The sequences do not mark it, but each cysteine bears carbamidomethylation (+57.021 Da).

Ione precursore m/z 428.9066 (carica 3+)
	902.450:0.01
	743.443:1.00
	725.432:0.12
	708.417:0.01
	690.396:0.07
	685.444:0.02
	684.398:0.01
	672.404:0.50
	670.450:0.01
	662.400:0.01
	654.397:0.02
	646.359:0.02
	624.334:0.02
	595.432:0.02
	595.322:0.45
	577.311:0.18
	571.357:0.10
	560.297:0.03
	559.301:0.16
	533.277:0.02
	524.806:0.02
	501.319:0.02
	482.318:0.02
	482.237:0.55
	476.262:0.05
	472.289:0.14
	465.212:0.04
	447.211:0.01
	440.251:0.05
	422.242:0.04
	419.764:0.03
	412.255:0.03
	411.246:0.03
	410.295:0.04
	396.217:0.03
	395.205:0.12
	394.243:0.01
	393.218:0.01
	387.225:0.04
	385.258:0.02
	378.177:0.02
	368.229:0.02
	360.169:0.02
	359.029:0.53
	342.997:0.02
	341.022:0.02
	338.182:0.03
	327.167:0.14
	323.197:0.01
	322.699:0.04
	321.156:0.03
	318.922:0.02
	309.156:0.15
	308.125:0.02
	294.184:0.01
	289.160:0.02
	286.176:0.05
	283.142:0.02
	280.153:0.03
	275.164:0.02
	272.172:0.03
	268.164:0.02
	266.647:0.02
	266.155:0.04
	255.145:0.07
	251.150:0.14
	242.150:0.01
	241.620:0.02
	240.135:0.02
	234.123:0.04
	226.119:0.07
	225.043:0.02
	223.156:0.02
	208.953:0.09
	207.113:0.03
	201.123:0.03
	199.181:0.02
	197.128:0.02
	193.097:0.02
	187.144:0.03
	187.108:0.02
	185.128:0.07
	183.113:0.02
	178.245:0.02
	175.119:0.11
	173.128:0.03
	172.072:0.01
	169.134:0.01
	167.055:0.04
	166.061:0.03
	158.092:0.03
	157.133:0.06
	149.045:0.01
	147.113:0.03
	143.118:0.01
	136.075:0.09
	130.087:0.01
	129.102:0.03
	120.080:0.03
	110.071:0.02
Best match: IHPQTIISGYR
Estimated probability: 99%
Modifications: none
Molecular formula: C58H93N17O16
Monoisotopic mass: 1283.6986 Da
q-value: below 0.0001
Observed mass: 1283.698 Da
Peak identities: 110.07 -> immonium H | 136.08 -> immonium Y | 158.09 -> y1-NH3 | 175.12 -> y1 | 223.16 -> a2 | 241.62 -> y4++ | 251.15 -> b2 | 280.15 -> b5-H2O++ | 289.16 -> b5++ | 308.13 -> int(SGY) | 309.16 -> int(PQT-H2O) | 321.16 -> y2-NH3 | 327.17 -> int(PQT) | 338.18 -> y2 | 378.18 -> y3-NH3 | 395.21 -> y3 | 440.25 -> int(PQTI) | 465.21 -> y4-NH3 | 476.26 -> b4 | 482.24 -> y4 | 559.30 -> b5-H2O | 577.31 -> b5 | 595.32 -> y5 | 662.40 -> a6 | 690.40 -> b6

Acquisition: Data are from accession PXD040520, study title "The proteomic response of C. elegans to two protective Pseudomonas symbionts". The sample was sourced from Caenorhabditis elegans. Sample conditions: material: whole body; genotype: wild type; treatment: Escherichia coli OP50 (control); time: 12 h post L4 (young adult); medium: peptone-free medium plates. Protein cleavage by trypsin. MS instrument: Orbitrap Fusion Lumos | fragmentation: HCD.